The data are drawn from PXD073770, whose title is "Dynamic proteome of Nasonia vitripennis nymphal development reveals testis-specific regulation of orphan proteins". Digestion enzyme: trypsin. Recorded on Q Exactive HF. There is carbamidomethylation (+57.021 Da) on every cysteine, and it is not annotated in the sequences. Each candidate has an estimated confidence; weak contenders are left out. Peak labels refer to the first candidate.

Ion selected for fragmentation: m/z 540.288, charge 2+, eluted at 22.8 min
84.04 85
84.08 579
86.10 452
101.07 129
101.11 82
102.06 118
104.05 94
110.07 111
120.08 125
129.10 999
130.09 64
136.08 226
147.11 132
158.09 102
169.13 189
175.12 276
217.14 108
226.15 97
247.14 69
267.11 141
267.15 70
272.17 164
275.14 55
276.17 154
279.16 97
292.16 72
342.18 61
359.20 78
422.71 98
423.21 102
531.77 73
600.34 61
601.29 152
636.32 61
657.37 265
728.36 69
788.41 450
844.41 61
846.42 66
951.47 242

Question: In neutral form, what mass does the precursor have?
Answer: 1078.561 Da [(m/z − 1.00728) × 2].

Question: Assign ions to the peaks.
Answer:
175.12: y1+ +R
359.20: y3+ +PS
272.17: y5++ +AI
600.34: y6+ +G
657.37: y7+ +G
788.41: y8+ +M
951.47: y9+ +Y
292.16: b2+ +KY
423.21: b3+ +M
158.09: y1-NH3+
342.18: y3-NH3+
275.14: b2-NH3+
101.11: a1+
531.77: parent-NH3++
84.08: imm. K-NH3
86.10: imm. L/I
104.05: imm. M
136.08: imm. Y

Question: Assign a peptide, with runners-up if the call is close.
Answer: KYMGGAIPSR - very strong, 99%

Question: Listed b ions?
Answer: b2 and b3.

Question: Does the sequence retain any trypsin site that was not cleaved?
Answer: 1, on the C-terminal side of K1.